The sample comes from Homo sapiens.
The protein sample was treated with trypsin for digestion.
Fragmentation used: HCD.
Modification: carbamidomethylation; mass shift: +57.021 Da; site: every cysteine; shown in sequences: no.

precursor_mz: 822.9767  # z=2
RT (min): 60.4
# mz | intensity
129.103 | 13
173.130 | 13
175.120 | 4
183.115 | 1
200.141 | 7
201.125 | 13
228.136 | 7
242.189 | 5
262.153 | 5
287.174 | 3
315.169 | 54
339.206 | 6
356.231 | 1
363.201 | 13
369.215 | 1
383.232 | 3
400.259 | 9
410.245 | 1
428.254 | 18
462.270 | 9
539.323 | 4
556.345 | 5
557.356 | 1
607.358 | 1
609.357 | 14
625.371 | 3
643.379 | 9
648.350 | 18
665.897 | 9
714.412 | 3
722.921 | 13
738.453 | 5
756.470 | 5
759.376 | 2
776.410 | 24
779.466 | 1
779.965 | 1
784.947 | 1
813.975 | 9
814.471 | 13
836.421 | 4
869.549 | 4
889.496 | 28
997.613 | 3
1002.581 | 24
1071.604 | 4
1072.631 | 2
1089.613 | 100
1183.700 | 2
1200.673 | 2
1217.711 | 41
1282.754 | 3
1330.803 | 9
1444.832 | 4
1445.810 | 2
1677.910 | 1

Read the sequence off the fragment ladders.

Taking the precursor at m/z 822.9767 with its charge of 2+, we get a neutral mass of 1643.939 Da.

y ladder from the C-terminus, baseline water + proton = 19.018:
y1 175.120: +156.102 = R
y2 262.153: +87.033 = S
y3 363.201: +101.048 = T
y4 462.270: +99.069 = V
y5 648.350: +186.080 = W
y6 776.410: +128.060 = Q
y7 889.496: +113.086 = L/I
y8 1002.581: +113.085 = L/I
y9 1089.613: +87.032 = S
y10 1217.711: +128.098 = K
y11 1330.803: +113.092 = L/I
y12 1444.832: +114.029 = N
Spacing between the final y ion and MH+: 200.11 = possibly L/I + S, or T + V (order not shown)

b series | from N-terminus | start H+ (1.007):
b2 201.125: +200.118 = possibly L/I + S, or T + V (order not shown)
b3 315.169: +114.044 = N
b4 428.254: +113.085 = L/I
b5 556.345: +128.091 = K
b6 643.379: +87.034 = S
b7 756.470: +113.091 = L/I
b8 869.549: +113.079 = L/I
b9 997.613: +128.064 = Q
b10 1183.700: +186.087 = W
b11 1282.754: +99.054 = V
How far from the last b ion to MH+ minus water? 344.18 = a gap of unknown composition

From these steps alone: <200.118>NLKSLLQWVTSR. L = Leu or Ile.

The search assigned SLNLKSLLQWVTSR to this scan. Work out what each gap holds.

200.118 Da is SL, whose residues add up to 200.116.
The peptide's calculated mass is 1643.936 Da.

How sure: very strong
Fragment annotation:
1089.61	y9
315.17	b3
1217.71	y10
889.50	y7
776.41	y6
1002.58	y8
648.35	y5
428.25	b4
609.36	y10²⁺
173.13	a2
201.13	b2
363.20	y3
722.92	y12²⁺
814.47	parent-NH3²⁺
400.26	a4
665.90	y11²⁺
1330.80	y11
813.98	parent-H2O²⁺
643.38	b6
462.27	y4
200.14	LN-CO internal
228.14	LN internal
262.15	y2
242.19	LK internal
556.35	b5
738.45	b7-H2O
756.47	b7
175.12	y1
869.55	b8
1444.83	y12
1071.60	y9-H2O
539.32	b5-NH3
287.17	a3
997.61	b9
714.41	y12-NH3²⁺
1282.75	b11
625.37	b6-H2O
759.38	y6-NH3
1200.67	y10-NH3
1183.70	b10
356.23	NLK internal
779.97	y13²⁺+i
410.25	b4-H2O
183.12	b2-H2O
779.47	y13²⁺